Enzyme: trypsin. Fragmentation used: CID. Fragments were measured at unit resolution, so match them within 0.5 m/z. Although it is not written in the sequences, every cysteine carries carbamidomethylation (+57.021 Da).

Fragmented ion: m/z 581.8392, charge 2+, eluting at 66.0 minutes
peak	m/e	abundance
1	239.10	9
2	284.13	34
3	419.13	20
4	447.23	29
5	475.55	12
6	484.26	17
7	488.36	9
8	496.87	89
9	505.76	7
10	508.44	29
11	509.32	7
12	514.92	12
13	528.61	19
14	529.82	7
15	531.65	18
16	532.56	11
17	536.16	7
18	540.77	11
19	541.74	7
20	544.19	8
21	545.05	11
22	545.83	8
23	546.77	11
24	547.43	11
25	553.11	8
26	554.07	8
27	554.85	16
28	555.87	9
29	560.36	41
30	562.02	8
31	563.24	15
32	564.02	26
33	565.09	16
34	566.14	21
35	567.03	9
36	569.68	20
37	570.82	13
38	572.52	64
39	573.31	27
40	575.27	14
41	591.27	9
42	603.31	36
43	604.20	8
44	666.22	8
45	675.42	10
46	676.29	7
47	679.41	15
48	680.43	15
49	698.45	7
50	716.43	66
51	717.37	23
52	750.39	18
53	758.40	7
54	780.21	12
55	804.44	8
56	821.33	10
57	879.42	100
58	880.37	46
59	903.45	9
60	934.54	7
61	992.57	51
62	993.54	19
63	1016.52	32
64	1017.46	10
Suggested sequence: GILYIDEVIK, probability 99%
Chemical formula: C55H91N11O16 | Backbone bonds with an ion: 8 of 9 | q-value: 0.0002 | Precursor neutral mass: 1161.664 Da | Residues whose order the peaks leave open: G1-I2
Ions assigned: 284.13 b3, 447.23 b4, 488.36 y4, 496.87 y8(2+), 560.36 b5, 572.52 parent-H2O(2+), 603.31 y5, 604.20 y5 isotope, 675.42 b6, 698.45 y6-H2O, 716.43 y6, 717.37 y6 isotope, 804.44 b7, 879.42 y7, 880.37 y7 isotope, 903.45 b8, 992.57 y8, 993.54 y8 isotope, 1016.52 b9, 1017.46 b9 isotope